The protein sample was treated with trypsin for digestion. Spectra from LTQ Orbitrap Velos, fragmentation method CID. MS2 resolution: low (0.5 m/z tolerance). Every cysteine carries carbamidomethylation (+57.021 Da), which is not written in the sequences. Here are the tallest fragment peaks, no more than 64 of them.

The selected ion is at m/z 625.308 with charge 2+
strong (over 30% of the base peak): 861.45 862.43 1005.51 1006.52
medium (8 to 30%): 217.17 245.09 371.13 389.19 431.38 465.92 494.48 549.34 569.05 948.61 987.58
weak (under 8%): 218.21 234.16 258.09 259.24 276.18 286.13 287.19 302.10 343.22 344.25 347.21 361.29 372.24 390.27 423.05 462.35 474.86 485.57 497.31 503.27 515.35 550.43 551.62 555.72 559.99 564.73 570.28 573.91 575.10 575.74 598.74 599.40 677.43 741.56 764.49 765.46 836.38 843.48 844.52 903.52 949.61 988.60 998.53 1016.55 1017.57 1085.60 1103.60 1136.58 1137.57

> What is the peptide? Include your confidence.
1. LMGSPSQSDISK | very strong, 99%

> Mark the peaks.
217.17 = a2 or y2-NH3, 234.16 = y2, 245.09 = b2, 302.10 = b3, 347.21 = y3, 361.29 = a4, 371.13 = b4-H2O, 372.24 = b4-H2O M+1, 389.19 = b4, 390.27 = b4 M+1, 431.38 = y8++, 462.35 = y4, 465.92 = y9-H2O++, 474.86 = y9++, 494.48 = y10-H2O++, 503.27 = y10++, 549.34 = y5, 550.43 = y5 M+1, 569.05 = y11++, 677.43 = y6, 764.49 = y7, 765.46 = y7 M+1, 843.48 = y8-H2O, 861.45 = y8, 862.43 = y8 M+1, 903.52 = b9, 948.61 = y9, 949.61 = y9 M+1, 987.58 = y10-H2O, 988.60 = y10-H2O M+1, 998.53 = b10-H2O, 1005.51 = y10, 1006.52 = y10 M+1, 1016.55 = b10, 1017.57 = b10 M+1, 1136.58 = y11, 1137.57 = y11 M+1

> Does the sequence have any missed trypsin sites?
None.